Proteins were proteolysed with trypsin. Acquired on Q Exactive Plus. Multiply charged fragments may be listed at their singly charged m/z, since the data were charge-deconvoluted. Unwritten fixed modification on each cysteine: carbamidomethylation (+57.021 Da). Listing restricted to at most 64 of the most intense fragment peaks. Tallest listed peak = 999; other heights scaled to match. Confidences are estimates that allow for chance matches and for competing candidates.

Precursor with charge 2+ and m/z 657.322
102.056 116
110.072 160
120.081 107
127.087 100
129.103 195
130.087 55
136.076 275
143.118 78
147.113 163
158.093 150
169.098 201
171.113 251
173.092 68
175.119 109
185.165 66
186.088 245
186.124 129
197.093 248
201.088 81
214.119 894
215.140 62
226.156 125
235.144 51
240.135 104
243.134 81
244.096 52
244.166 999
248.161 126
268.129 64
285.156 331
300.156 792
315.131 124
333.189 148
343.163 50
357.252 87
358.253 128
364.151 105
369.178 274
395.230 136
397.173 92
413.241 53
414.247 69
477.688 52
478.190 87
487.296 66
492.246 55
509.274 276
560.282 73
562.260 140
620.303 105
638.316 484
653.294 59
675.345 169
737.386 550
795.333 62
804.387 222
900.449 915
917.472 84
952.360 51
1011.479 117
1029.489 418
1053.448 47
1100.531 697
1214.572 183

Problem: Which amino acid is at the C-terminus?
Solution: The residue is lysine (K).

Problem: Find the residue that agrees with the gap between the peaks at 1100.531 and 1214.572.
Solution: Observed difference: 114.041. Matching residue: asparagine (N). Residue mass: 114.043.

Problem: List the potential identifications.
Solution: VNAEYVENFTK
Assignment confidence: secure, 99%
Not ruled out: nothing close

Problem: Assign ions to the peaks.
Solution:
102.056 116 immonium E
110.072 160 unassigned
120.081 107 immonium F
127.087 100 unassigned
129.103 195 y1-H2O
130.087 55 y1-NH3
136.076 275 immonium Y
143.118 78 unassigned
147.113 163 y1
158.093 150 internal NA-CO
169.098 201 unassigned
171.113 251 unassigned
173.092 68 internal AE-CO
175.119 109 unassigned
185.165 66 unassigned
186.088 245 internal NA
186.124 129 a2
197.093 248 b2-NH3
201.088 81 internal AE
214.119 894 b2
215.140 62 unassigned
226.156 125 unassigned
235.144 51 unassigned
240.135 104 unassigned
243.134 81 unassigned
244.096 52 internal EN
244.166 999 unassigned
248.161 126 y2
268.129 64 b3-NH3
285.156 331 b3
300.156 792 unassigned
315.131 124 internal NAE
333.189 148 unassigned
343.163 50 internal VEN
357.252 87 unassigned
358.253 128 unassigned
364.151 105 internal AEY
369.178 274 unassigned
395.230 136 y3
397.173 92 b4-NH3
413.241 53 unassigned
414.247 69 unassigned
477.688 52 unassigned
478.190 87 unassigned
487.296 66 unassigned
492.246 55 y4-NH3
509.274 276 y4
560.282 73 unassigned
562.260 140 unassigned
620.303 105 y5-H2O
638.316 484 y5
653.294 59 unassigned
675.345 169 unassigned
737.386 550 y6
795.333 62 unassigned
804.387 222 unassigned
900.449 915 y7
917.472 84 unassigned
952.360 51 unassigned
1011.479 117 y8-H2O
1029.489 418 y8
1053.448 47 unassigned
1100.531 697 y9
1214.572 183 y10

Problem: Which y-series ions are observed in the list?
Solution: y1, y2, y3, y4, y5, y6, y7, y8, y9 and y10.

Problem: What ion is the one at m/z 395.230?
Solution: Peak m/z 395.230 -> y3: the last 3 residues (FTK), charge 1+.

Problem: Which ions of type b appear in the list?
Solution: b2 and b3.